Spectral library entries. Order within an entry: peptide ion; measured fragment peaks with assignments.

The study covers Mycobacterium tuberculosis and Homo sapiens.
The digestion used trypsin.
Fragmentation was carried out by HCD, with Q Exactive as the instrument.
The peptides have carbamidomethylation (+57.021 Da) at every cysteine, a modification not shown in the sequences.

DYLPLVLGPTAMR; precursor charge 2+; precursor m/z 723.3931
120.081 24
127.086 4 internal GP-CO
129.102 17
130.065 5
130.086 5
132.081 4
133.042 4
136.075 33 imm. Y
141.102 6
143.118 6
147.112 9
155.081 5 internal GP
155.118 6
159.091 36
171.149 11
173.128 5
175.119 19 y1
183.112 7
183.149 51 internal LP-CO
185.164 5
187.144 7
197.129 4
200.139 29
201.087 6
201.123 6
211.144 69 internal LP
213.086 6
215.139 4
227.103 4
228.133 9
245.128 5
249.160 4
251.102 86 a2
258.108 6
279.097 56 b2
288.202 7
310.212 36 internal PLV
323.207 4
324.229 7 internal LPL
326.171 6
347.119 4
392.180 6 b3
395.301 5
423.294 3 internal LPLV
425.240 4
489.229 4 b4
566.364 5
575.296 19 y5
615.291 7 y6-NH3
632.317 80 y6
647.327 6
728.372 4 y7-NH3
731.366 20
745.401 73 y7
830.438 15
844.469 50 y8
901.475 20
957.556 17 y9
958.548 4
1054.605 100 y10
1061.497 14
1180.565 6
1247.599 8
1293.651 6
Estimated probability: 99%

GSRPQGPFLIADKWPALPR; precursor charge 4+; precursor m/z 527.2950
101.060 3
112.087 3 imm. R-NH3
115.086 4
120.081 26 imm. F
123.080 3
125.634 5
127.086 3
129.102 52
133.086 4
136.076 4
147.113 4
157.133 5 internal IA-CO
159.091 14 imm. W
175.118 9 y1
185.128 3 internal IA
199.180 12 internal LI-CO
201.123 3
217.133 4
226.117 17 internal PQ
227.174 5 internal LI
233.165 3 internal FL-CO
244.129 13 internal DK
255.144 11 y2-NH3
260.452 3
261.159 5 internal FL
272.171 12 y2
277.176 8 y5²⁺
283.140 3 internal PQG
297.154 4
301.160 9 b3
315.165 3 internal ADK
332.163 4 b7-NH3²⁺
354.177 3
400.215 4
414.208 3 b8²⁺
428.255 3
456.289 12 y4
476.242 5
476.583 3
483.235 3
501.246 17 internal ADKW
502.539 11
522.276 3
553.345 100 y5
555.289 3
583.293 22 b6
583.826 3 y10²⁺
614.318 3
685.333 3
688.350 4
691.852 3
720.365 4
727.409 3
739.425 36 y6
742.372 4
799.421 20 a8
827.409 25 b8
828.424 9
829.405 3
867.518 5 y7
912.493 13
940.488 12 b9
982.540 4 y8
1053.580 10 b10
Estimated probability: 99%